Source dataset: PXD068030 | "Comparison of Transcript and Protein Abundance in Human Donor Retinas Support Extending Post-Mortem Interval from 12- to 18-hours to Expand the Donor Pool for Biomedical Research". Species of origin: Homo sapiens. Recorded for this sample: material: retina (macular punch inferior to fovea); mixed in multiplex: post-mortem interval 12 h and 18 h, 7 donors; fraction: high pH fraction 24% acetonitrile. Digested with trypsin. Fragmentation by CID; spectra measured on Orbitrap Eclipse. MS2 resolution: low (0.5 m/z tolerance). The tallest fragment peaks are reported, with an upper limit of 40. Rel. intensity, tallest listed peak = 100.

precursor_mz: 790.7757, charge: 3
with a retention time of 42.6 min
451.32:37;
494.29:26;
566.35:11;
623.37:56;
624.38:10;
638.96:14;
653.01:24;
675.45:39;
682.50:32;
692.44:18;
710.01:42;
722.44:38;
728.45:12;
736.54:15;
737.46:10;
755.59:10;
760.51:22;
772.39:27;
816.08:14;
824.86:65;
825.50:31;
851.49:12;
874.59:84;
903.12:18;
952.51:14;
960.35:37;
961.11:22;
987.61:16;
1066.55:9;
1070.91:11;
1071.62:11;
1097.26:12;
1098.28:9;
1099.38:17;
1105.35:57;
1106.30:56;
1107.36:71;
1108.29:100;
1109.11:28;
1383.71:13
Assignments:
y1	451.32
y2	566.35
y3	623.37
y4	722.44
y5	851.49
y6	952.51
y7	1066.55
y10	1383.71
y10++	692.44
b3	987.61
b3++	494.29
b6++	653.01
b7++	710.01
b8++	760.51
b9++	824.86
b10++	874.59
b11++	903.12
b12++	960.35
b9-H2O++	816.08
y3 13C	624.38
Potential peptides:
1. (tmtpro)-K(tmtpro)YSPGYNTEVGDK(tmtpro) | 99%
Elemental formula: C88[13C]21H171N19[15N]6O32 | Precursor error: +0.2 ppm | Matched intensity: 49% | Source protein: NADH dehydrogenase [ubiquinone] 1 alpha subcomplex subunit 10, mitochondrial (NDUFA10, O95299) | Protein positions: 338-350 | Species: Homo sapiens | Measured neutral mass: 2369.305 Da | Residues whose order the peaks leave open: K1-S3, P4-Y6